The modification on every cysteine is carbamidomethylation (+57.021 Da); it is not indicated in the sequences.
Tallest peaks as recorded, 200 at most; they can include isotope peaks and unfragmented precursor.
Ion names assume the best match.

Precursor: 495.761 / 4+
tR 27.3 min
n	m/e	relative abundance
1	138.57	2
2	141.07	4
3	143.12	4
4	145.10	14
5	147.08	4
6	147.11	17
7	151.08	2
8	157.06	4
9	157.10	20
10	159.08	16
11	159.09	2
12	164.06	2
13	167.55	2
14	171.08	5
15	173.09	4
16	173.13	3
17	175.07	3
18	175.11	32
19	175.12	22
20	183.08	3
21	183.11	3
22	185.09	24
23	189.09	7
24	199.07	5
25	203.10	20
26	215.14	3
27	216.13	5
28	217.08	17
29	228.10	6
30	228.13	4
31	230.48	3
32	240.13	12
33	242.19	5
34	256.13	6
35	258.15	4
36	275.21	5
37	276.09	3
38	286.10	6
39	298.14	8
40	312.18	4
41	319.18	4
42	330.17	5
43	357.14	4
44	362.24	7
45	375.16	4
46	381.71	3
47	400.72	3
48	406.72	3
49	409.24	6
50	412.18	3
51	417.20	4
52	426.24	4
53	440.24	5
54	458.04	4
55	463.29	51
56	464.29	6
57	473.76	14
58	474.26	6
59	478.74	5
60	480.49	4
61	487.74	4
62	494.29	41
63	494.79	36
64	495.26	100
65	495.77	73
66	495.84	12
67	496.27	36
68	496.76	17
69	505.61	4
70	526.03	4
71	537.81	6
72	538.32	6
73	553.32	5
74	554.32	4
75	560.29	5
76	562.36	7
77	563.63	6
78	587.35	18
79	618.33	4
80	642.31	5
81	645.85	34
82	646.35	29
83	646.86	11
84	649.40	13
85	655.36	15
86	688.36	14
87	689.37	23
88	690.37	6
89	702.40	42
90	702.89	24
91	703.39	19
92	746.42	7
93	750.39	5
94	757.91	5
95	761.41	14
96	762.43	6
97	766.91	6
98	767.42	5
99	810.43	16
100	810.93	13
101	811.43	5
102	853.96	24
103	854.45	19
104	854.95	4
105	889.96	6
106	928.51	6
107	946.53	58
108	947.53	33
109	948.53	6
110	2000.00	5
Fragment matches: y1 +K 147.11 | y2 +K 275.21 | y3 +S 362.24 | y4 +T 463.29 | y5 +V 562.36 | y6 +S 649.40 | y9 +PAE 946.53 | y9^2 473.76 | y10^2 +K 537.81 | y12^2 +SE 645.85 | y13^2 +L 702.40 | y14^2 +E 766.91 | y15^2 +S 810.43 | b2 +TT 203.10 | y7-NH3 761.41 | y9-H2O 928.51 | y14-H2O^2 757.91 | b2-H2O 185.09 | b3-H2O 256.13 | a2 175.11 | internal AS-H2O 141.07 | internal TA-CO 145.10 | internal SS-CO 147.08 | internal SS-H2O 157.06 | internal AS 159.08 | internal TS-H2O 171.08 | internal TA 173.09 | internal SS 175.07 | internal TS 189.09 | internal SE-H2O 199.07 | internal SK 216.13 | internal SE 217.08 | internal EK-H2O 240.13 | internal EK 258.15 | internal PAE 298.14 | internal SEL 330.17 | internal ASSE 375.16 | internal SSEL 417.20 | internal EKPA 426.24 | y4 13C 464.29 | y9^2 13C 474.26 | y10^2 13C 538.32 | y12^2 13C 646.35 | y12^2 13C2 646.86 | y14^2 13C 767.42 | y15^2 13C 810.93 | y15^2 13C2 811.43 | y9 13C 947.53 | y9 13C2 948.53
Leading candidate: TTASSELSEKPAESVTSKK [99%]
PTMs: none
Calculated mass: 1979.0059 Da
Protein match: Centromere protein U (CENPU, Q71F23)
Location: 167-185
Protein's organism: Homo sapiens
Neutral mass: 1979.015 Da

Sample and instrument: Material from Homo sapiens was analysed. The sample: treatment: SP1 motif DNA; method: label-free; reduction/alkylation: TCEP and MMTS. Enzyme used for proteolysis: trypsin. The spectra were recorded with HCD fragmentation.